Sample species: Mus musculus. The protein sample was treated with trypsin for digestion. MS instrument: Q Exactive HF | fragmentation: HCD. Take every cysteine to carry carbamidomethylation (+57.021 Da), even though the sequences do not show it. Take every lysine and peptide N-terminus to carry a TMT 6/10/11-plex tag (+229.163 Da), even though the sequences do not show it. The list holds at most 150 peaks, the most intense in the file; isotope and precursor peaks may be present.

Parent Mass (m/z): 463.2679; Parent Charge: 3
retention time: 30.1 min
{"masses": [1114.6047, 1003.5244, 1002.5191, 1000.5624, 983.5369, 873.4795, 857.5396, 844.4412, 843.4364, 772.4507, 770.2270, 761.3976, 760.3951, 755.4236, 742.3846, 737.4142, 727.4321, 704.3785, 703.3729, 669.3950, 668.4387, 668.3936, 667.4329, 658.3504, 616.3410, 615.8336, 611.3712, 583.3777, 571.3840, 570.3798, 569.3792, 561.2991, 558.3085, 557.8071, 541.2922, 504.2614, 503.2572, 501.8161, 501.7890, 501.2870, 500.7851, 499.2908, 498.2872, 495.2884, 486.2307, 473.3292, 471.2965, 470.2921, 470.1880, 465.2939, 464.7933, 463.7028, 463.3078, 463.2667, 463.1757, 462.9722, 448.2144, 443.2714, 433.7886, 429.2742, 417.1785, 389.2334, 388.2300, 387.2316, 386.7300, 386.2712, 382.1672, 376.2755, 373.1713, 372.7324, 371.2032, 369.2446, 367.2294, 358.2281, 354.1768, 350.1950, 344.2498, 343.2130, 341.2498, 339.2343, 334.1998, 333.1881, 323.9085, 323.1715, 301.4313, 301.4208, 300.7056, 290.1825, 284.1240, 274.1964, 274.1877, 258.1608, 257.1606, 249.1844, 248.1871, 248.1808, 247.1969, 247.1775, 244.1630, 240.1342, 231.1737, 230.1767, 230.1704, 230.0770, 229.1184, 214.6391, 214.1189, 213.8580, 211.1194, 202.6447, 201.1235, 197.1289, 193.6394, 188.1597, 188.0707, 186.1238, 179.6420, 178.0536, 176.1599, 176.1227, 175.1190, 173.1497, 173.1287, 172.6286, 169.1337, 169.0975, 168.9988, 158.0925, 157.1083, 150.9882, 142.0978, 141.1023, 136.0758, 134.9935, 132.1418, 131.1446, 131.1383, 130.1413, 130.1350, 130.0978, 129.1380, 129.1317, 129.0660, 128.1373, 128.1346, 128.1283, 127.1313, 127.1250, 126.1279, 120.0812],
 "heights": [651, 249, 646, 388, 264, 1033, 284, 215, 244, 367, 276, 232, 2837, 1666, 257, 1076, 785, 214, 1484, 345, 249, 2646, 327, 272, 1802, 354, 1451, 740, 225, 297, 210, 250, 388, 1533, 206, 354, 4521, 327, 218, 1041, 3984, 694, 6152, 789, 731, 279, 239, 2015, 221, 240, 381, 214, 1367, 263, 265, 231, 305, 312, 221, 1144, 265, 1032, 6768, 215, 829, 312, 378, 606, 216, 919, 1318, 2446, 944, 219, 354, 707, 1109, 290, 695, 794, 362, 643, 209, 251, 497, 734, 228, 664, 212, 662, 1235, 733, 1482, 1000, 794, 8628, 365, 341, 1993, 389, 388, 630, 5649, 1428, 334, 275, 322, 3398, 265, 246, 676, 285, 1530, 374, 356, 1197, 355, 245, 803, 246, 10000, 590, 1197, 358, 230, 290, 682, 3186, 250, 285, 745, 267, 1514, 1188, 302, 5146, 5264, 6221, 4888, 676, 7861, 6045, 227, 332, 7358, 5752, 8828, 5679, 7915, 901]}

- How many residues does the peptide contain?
  10 residues.

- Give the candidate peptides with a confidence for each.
  RELGSLDNVR
Conf.: confident, 99%
Also possible: none close

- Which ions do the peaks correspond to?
  reporter ion	126.1279
reporter ion	127.1250
reporter ion	127.1313
reporter ion	128.1283
reporter ion	128.1346
reporter ion	128.1373
reporter ion	129.1317
reporter ion	129.1380
reporter ion	130.1350
reporter ion	130.1413
reporter ion	131.1383
reporter ion	131.1446
reporter ion iso1	132.1418
y1-H2O	157.1083
y1-NH3	158.0925
internal-SL-CO	173.1287
y1	175.1190
y1 iso1	176.1227
internal-NV-CO	186.1238
b1^2	193.6394
internal-SL	201.1235
internal-NV	214.1189
internal-LD	229.1184
internal-DN	230.0770
cleaved tag	230.1704
cleaved tag iso1	231.1737
y2-NH3	257.1606
b2^2	258.1608
y2	274.1877
b4^2	343.2130
y3-NH3	371.2032
internal-GSLD	373.1713
b1	386.2712
b5^2	386.7300
b5^2 iso1	387.2316
y3	388.2300
y3 iso1	389.2334
b6^2	443.2714
precursor^3	463.2667
y4-NH3	486.2307
b2-NH3	498.2872
b2-NH3 iso1	499.2908
b7^2	500.7851
b7^2 iso1	501.2870
b7^2 iso2	501.7890
y4	503.2572
y4 iso1	504.2614
b8^2	557.8071
b8^2 iso1	558.3085
b3-NH3	611.3712
y5	616.3410
b4-NH3	668.3936
b4-NH3 iso1	669.3950
y6	703.3729
y6 iso1	704.3785
y7-H2O	742.3846
b5-NH3	755.4236
y7	760.3951
y7 iso1	761.3976
b5	772.4507
y8	873.4795
b7-NH3	983.5369
b7	1000.5624
y9	1002.5191
y9 iso1	1003.5244
b8	1114.6047

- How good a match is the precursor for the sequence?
  The error is +2.6 ppm relative to the theoretical m/z of 463.2667.

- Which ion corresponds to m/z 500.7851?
  At m/z 500.7851: b7^2, corresponding to the first 7 residues (RELGSLD), charge 2+.